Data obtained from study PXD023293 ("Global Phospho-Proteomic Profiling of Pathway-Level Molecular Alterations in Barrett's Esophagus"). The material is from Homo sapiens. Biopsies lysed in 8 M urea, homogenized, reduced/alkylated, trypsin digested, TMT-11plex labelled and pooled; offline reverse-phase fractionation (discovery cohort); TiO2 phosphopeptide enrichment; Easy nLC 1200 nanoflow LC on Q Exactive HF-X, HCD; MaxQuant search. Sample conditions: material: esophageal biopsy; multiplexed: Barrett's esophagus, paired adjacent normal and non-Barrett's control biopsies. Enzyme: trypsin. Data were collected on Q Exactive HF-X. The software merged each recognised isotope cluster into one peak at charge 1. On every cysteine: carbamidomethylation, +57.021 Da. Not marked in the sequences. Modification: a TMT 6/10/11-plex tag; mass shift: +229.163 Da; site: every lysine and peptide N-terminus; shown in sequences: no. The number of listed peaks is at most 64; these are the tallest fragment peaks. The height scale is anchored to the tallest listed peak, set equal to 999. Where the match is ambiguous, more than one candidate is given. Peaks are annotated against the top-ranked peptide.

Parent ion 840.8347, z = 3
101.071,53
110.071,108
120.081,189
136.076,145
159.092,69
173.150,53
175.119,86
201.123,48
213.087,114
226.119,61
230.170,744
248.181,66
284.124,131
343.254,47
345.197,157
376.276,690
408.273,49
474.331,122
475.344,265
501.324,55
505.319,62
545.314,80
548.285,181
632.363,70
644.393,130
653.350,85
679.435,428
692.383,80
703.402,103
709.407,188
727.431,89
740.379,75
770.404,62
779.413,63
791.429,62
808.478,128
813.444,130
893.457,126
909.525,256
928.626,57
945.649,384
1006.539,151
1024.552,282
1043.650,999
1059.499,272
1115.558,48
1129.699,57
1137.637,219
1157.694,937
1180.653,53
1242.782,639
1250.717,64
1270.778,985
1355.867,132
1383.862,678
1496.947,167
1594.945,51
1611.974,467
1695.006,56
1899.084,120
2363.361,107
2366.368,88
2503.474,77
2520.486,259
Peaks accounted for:
immonium F: 120.08
tag ion: 230.17
b_1: 345.20
y_1: 376.28
b_3²⁺: 408.27
y_2: 475.34
y_4: 679.44
y_5: 808.48
y_6: 909.53
b_4: 928.63
y_7-H2O: 1006.54
y_7: 1024.55
b_5: 1043.65
a_6: 1129.70
y_8: 1137.64
b_6: 1157.69
a_7: 1242.78
y_9: 1250.72
b_7: 1270.78
a_8: 1355.87
b_8: 1383.86
b_9: 1496.95
b_10-NH3: 1594.95
b_10: 1611.97
b_11-H2O: 1695.01
b_13: 1899.08
precursor: 2520.49
Match: DLKLDNLLLDTEGFVK
Confidence: almost certain
Calculated monoisotopic mass: 2519.4819 Da; Protein match: Serine/threonine-protein kinase N2 (PKN2, Q16513); Residues: 782-797; Precursor neutral mass: 2519.482 Da; Residues the ladder does not order: L2-K3